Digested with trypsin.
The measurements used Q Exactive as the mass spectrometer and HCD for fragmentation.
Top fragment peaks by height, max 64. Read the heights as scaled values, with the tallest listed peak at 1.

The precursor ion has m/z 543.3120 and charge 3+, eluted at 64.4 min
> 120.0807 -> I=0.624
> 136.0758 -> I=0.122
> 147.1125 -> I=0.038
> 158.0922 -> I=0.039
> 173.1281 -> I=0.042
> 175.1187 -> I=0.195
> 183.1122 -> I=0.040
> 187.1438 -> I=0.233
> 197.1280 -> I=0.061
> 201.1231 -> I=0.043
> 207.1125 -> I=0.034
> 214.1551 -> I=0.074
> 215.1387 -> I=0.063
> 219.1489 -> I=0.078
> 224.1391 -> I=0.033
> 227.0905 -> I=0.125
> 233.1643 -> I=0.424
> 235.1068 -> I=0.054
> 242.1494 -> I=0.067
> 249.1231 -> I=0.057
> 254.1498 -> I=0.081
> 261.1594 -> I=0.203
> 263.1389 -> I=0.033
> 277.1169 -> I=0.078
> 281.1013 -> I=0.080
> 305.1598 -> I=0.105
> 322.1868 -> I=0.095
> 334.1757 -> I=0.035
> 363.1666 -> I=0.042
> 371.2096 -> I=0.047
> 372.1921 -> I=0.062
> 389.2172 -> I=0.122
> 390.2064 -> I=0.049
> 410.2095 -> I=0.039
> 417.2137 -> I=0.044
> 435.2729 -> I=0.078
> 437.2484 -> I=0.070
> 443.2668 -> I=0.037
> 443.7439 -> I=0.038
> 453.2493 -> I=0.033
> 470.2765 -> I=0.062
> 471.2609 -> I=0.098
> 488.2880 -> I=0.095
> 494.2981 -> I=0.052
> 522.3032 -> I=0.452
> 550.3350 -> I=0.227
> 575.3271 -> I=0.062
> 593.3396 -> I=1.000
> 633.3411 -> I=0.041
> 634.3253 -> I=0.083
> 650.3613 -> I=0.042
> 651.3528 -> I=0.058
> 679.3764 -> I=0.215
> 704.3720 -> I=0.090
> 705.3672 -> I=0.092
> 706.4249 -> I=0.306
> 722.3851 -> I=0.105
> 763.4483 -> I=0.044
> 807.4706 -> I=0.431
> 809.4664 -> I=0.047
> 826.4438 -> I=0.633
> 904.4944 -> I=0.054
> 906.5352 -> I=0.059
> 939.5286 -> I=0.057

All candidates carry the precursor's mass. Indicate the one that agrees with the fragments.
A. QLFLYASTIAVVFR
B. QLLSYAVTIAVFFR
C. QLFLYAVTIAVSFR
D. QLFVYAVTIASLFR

D. b and y ion matches: 4 for A, 3 for B, 4 for C and 13 for D.

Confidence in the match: 99%
Fragment annotation: 175.12 is y1, 322.19 is y2, 435.27 is y3, 522.30 is y4, 593.34 is y5, 706.42 is y6, 807.47 is y7, 906.54 is y8, 242.15 is b2, 389.22 is b3, 488.29 is b4, 651.35 is b5, 722.39 is b6, 158.09 is y1-17, 305.16 is y2-17, 575.33 is y5-18, 224.14 is b2-18, 371.21 is b3-18, 372.19 is b3-17, 470.28 is b4-18, 471.26 is b4-17, 633.34 is b5-18, 634.33 is b5-17, 704.37 is b6-18, 904.49 is b8-18, 214.16 is a2, 173.13 is int(VT-28), 183.11 is int(VT-18), 187.14 is int(TI-28), 197.13 is int(TI-18), 201.12 is int(VT), 207.11 is int(YA-28), 215.14 is int(TI), 235.11 is int(YA), 263.14 is int(VY), 334.18 is int(VYA), 410.21 is int(FVY), 120.08 is imm F, 136.08 is imm Y
Likely also present: FLFEIVYR, charge 2, m/z 543.80; its peaks: 261.16 is b2, 437.25 is y3, 550.34 is y4, 679.38 is y5, 826.44 is y6, 939.53 is y7